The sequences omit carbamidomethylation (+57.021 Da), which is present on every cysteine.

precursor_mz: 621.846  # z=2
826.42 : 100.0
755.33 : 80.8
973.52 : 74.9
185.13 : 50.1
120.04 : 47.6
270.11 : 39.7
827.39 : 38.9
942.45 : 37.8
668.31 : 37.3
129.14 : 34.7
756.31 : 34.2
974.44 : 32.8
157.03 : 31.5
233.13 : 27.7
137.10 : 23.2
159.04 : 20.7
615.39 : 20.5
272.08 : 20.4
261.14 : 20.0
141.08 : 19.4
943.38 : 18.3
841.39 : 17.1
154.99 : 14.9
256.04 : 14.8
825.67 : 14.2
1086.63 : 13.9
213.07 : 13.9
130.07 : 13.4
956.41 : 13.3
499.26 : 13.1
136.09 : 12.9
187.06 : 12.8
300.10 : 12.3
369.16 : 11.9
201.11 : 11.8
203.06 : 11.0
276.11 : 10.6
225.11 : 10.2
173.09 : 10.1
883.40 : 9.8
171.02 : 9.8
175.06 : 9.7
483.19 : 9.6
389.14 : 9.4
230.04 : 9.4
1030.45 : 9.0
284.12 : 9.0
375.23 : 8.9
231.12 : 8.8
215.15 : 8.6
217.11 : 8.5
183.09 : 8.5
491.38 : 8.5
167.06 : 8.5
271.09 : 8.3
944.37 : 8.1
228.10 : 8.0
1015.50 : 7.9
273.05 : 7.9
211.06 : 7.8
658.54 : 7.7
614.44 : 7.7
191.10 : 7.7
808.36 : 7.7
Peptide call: GVLFASGQNLAR(+10.01)
Probability: 99%
Modifications: a heavy SILAC label on R12
Elemental formula: C48[13C]6H89N13[15N]4O16
Monoisotopic mass: 1241.6756 Da
Intensity explained: 56%
Protein: Cytosol aminopeptidase (LAP3, P28838)
Organism: Homo sapiens
Explained peaks: y8 = 826.42, y7 = 755.33, y9 = 973.52, y1 = 185.13, immonium F = 120.04, b3 = 270.11, y8 isotope = 827.39, y6 = 668.31, a2 = 129.14, y7 isotope = 756.31, y9 isotope = 974.44, b2 = 157.03, y2 = 256.04, y10 = 1086.63, y9-NH3 = 956.41, y3 = 369.16, y4 = 483.19, a4 = 389.14, y1-H2O = 167.06, b7-H2O = 614.44, y8-H2O = 808.36

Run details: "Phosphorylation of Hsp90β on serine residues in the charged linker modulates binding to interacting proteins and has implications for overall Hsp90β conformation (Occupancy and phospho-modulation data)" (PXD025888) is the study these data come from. The sample was sourced from Homo sapiens. Spectra were acquired on Orbitrap Fusion. Fragment m/z values are accurate only to about 0.5.